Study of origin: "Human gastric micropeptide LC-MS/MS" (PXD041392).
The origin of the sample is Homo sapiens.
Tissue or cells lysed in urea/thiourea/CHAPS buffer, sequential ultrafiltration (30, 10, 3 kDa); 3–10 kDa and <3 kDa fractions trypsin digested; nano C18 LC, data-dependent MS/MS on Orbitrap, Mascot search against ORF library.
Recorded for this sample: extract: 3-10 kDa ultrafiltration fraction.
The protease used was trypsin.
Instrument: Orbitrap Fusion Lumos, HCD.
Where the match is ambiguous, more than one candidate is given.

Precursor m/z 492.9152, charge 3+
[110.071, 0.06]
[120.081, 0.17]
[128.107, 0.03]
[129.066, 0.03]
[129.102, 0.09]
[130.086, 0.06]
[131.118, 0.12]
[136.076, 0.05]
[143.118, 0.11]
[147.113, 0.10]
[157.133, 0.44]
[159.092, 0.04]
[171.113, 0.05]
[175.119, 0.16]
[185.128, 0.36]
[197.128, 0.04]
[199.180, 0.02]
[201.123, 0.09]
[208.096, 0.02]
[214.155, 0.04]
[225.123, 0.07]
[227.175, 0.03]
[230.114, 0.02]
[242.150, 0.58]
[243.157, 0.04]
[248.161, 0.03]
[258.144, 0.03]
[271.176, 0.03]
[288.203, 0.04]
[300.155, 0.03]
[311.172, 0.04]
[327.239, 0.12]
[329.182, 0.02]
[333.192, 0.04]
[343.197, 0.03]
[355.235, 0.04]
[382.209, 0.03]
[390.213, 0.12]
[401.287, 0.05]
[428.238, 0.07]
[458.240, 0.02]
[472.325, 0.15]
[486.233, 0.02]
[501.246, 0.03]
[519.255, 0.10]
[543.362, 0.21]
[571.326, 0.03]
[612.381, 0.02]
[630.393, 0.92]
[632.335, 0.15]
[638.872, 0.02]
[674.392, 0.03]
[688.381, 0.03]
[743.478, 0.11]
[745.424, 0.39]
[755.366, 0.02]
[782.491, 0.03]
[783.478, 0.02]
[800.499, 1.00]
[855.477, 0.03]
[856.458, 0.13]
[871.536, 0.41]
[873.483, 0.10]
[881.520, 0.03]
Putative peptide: unidentified